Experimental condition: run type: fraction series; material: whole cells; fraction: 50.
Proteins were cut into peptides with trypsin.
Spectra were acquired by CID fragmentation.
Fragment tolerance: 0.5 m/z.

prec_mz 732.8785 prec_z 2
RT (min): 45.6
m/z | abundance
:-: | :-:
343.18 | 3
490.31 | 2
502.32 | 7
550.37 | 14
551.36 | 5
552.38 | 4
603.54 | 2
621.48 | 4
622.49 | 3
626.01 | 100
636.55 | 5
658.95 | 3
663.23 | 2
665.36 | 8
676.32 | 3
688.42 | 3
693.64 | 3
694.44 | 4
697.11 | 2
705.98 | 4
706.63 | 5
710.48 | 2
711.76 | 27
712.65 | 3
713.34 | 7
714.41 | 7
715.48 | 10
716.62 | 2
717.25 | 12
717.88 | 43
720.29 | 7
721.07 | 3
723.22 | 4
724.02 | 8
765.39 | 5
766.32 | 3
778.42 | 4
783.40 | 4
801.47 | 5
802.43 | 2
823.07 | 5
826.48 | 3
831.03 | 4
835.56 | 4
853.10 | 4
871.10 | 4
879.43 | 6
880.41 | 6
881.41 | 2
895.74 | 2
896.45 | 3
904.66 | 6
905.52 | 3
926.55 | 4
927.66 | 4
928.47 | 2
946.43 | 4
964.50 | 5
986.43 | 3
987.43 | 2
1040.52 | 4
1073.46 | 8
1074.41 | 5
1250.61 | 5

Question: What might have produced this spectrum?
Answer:
* ITPLC(+57.02)DNVYTLR, probability 99%

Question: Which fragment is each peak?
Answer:
626.01	y10++
765.39	y6+
766.32	y6+ iso1
896.45	b8-NH3+
1040.52	y8+
1250.61	y10+

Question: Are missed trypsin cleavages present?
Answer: Zero missed sites.